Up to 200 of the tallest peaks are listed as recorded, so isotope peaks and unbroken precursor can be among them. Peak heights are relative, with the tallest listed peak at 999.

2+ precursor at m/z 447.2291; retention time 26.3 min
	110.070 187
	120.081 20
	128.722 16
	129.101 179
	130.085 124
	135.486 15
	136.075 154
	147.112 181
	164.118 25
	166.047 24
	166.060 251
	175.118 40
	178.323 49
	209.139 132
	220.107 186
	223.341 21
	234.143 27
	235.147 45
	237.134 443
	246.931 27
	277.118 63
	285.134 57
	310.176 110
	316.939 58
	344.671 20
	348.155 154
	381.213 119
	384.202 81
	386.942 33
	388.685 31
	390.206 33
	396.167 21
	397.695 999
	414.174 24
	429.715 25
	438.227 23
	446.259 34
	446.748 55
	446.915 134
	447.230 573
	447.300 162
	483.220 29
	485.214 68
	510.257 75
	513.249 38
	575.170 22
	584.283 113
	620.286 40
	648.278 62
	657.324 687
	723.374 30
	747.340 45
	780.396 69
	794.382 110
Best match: VHFEAYK (99%)
Mass error: -0.7 ppm | Observed mass: 892.444 Da | Stretches of unproven order: none
Ion assignments: 110.07 = imm H, 120.08 = imm F, 129.10 = y1-H2O, 130.09 = y1-NH3, 136.08 = imm Y, 147.11 = y1, 209.14 = a2, 237.13 = b2, 277.12 = internal FE, 285.13 = internal HF, 310.18 = y2, 348.16 = internal FEA, 381.21 = y3, 384.20 = b3, 388.69 = y6-H2O²⁺, 396.17 = internal HFE-H2O, 397.70 = y6²⁺, 414.17 = internal HFE, 438.23 = prec-H2O²⁺, 447.23 = prec²⁺, 485.21 = internal HFEA, 510.26 = y4, 513.25 = b4, 584.28 = b5, 657.32 = y5, 747.34 = b6, 794.38 = y6

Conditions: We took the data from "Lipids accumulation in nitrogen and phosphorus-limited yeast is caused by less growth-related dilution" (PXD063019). Species in the dataset: Yarrowia lipolytica and Rhodotorula toruloides. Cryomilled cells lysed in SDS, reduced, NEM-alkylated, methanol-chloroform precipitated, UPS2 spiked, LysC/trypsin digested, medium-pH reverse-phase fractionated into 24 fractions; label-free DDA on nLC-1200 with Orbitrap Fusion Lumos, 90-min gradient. Conditions of this sample: strain: IFO0880; material: cells; method: label-free data-dependent acquisition, Orbitrap Fusion Lumos. Enzyme used for proteolysis: trypsin. Peptide fragmentation: HCD.